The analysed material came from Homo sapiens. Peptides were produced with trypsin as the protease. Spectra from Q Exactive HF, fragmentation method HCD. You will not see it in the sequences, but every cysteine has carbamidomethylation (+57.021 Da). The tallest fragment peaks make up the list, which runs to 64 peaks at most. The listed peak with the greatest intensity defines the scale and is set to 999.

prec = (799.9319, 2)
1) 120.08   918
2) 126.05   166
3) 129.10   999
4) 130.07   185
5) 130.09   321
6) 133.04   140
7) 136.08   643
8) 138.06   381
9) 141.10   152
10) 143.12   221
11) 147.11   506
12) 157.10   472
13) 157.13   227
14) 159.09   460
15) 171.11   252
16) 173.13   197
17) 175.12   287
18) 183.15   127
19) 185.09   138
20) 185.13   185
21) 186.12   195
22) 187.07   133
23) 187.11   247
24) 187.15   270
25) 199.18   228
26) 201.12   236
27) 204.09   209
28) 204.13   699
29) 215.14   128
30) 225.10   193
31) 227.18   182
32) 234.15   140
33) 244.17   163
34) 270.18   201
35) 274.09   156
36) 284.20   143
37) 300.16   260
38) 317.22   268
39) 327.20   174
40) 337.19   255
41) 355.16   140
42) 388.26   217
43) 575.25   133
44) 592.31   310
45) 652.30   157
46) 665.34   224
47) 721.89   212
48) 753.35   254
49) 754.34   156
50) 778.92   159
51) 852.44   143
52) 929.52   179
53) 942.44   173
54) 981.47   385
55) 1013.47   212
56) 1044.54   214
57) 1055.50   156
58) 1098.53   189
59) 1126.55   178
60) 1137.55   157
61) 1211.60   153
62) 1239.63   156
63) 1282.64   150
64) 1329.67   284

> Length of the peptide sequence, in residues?
It contains 14 residues.

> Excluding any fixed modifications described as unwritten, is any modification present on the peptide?
Yes. The peptide carries the following: carbamylation on the N-terminus.

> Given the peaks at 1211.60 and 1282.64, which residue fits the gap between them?
The peaks are 71.04 apart, matching alanine (A) with residue mass 71.04.

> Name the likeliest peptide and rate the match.
[Carbamyl]-LLGEVDHYQLALGK
Match probability: 0.85

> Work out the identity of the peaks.
129.10 a1+
204.13 y2+
136.08 Imm-Y
147.11 y1+
157.10 b1+
130.09 y1-NH3+
1329.67 y12+
317.22 y3+
300.16 LGE internal
187.11 y2-NH3+
665.34 y12++
388.26 y4+
1044.54 y9+
721.89 y13++
270.18 b2+
186.12 y2-H2O+
1098.53 b9+
929.52 y8+
327.20 b3+
1211.60 b10+
1282.64 b11+